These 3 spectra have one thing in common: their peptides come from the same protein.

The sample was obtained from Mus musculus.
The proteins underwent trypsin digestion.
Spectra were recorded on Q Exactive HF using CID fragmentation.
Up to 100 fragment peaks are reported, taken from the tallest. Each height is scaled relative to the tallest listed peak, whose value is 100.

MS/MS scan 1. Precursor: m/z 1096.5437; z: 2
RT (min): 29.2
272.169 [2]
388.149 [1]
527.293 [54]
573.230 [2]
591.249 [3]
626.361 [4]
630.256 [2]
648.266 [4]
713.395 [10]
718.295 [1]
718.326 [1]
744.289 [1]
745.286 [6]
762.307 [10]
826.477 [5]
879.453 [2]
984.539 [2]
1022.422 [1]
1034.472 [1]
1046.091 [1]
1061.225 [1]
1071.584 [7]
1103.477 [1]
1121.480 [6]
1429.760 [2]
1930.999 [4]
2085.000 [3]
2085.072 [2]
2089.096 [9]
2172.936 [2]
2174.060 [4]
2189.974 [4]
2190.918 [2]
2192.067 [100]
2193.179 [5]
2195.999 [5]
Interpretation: TC[Carbamidomethyl]LSEGNPYVSSALSVPASPR
Match confidence: confident
Assignments:
| m/z | ion |
|---|---|
| 272.169 | y2 |
| 388.149 | SEGN internal |
| 527.293 | y5 |
| 573.230 | b5-H2O |
| 591.249 | b5 |
| 626.361 | y6 |
| 630.256 | b6-H2O |
| 648.266 | b6 |
| 713.395 | y7 |
| 744.289 | b7-H2O |
| 745.286 | b7-NH3 |
| 762.307 | b7 |
| 826.477 | y8 |
| 984.539 | y10 |
| 1022.422 | b9 |
| 1071.584 | y11 |
| 1103.477 | b10-H2O |
| 1121.480 | b10 |
| 1930.999 | y19 |
| 2192.067 | precursor |

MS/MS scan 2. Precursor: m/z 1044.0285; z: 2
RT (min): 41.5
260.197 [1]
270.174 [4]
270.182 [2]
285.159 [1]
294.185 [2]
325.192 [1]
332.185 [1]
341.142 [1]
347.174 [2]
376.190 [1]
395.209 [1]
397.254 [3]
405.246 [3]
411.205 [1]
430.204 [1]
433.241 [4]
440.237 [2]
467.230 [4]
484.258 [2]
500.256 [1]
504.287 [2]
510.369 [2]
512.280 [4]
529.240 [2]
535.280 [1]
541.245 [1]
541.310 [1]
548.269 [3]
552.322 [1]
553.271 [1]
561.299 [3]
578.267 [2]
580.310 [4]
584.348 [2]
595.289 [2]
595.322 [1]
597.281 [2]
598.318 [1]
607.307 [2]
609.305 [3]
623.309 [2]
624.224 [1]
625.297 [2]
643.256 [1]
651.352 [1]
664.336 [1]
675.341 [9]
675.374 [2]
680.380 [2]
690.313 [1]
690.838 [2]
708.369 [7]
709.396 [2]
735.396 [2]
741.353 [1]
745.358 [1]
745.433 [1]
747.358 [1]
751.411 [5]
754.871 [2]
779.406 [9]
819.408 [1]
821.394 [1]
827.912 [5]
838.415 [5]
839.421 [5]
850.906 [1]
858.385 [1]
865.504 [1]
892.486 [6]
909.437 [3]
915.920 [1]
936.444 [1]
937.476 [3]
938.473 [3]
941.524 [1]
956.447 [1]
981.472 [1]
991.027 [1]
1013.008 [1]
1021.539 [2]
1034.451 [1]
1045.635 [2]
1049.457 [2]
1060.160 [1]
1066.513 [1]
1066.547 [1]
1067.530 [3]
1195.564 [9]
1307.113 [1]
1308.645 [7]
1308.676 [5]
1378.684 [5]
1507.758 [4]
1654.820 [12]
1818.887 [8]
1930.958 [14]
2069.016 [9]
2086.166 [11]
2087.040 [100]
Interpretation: GVIYFQAIEEVYYDHLK
Match confidence: confident
Assignments:
| m/z | ion |
|---|---|
| 260.197 | y2 |
| 270.182 | b3 |
| 347.174 | FQA internal |
| 397.254 | y3 |
| 405.246 | a4 |
| 433.241 | b4 |
| 512.280 | y4 |
| 529.240 | YDHL internal |
| 580.310 | b5 |
| 675.341 | y5 |
| 680.380 | a6 |
| 708.369 | b6 |
| 745.358 | y12-H2O++ |
| 751.411 | a7 |
| 779.406 | b7 |
| 819.408 | y13-NH3++ |
| 821.394 | y6-NH3 |
| 827.912 | y13++ |
| 838.415 | y6 |
| 892.486 | b8 |
| 909.437 | y14++ |
| 937.476 | y7 |
| 938.473 | y7 isotope |
| 1021.539 | b9 |
| 1066.513 | y8 |
| 1195.564 | y9 |
| 1308.645 | y10 |
| 1507.758 | y12 |
| 1654.820 | y13 |
| 1930.958 | y15 |
| 2087.040 | precursor |

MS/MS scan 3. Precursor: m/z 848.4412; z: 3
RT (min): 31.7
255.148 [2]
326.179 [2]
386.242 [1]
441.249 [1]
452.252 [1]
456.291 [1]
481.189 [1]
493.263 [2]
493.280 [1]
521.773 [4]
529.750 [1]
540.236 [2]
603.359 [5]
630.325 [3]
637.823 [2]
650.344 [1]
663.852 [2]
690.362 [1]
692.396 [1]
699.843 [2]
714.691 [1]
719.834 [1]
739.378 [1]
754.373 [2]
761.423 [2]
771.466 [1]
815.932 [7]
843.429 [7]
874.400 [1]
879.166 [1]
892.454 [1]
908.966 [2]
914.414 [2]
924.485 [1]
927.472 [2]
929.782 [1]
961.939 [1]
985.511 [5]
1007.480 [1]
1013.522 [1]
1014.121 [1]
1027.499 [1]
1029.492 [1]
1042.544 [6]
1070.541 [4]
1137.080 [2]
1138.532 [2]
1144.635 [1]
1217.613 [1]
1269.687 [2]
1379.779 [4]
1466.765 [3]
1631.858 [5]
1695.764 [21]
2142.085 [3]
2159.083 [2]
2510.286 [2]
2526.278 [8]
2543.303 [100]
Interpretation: KGSLQDVDVAGFGNLGHSASFLAPR
Match confidence: confident
Assignments:
| m/z | ion |
|---|---|
| 255.148 | b3-H2O |
| 326.179 | y3-NH3 |
| 386.242 | b4 |
| 456.291 | y4 |
| 493.263 | y9++ |
| 521.773 | y10++ |
| 603.359 | y5 |
| 637.823 | b13++ |
| 663.852 | y13++ |
| 761.423 | y7 |
| 843.429 | b8 |
| 924.485 | b9-H2O |
| 927.472 | b19++ |
| 985.511 | y9 |
| 1013.522 | b10 |
| 1042.544 | y10 |
| 1070.541 | b11 |
| 1217.613 | b12 |
| 1269.687 | y12 |
| 2543.303 | precursor |

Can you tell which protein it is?
Pleckstrin homology-like domain family B member 2 (Phldb2, Q8K1N2).

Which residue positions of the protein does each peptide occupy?
TCLSEGNPYVSSALSVPASPR (315-335), KGSLQDVDVAGFGNLGHSASFLAPR (508-532), GVIYFQAIEEVYYDHLK (1183-1199).

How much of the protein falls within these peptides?
They cover 5% of the protein, 63 of its 1249 residues.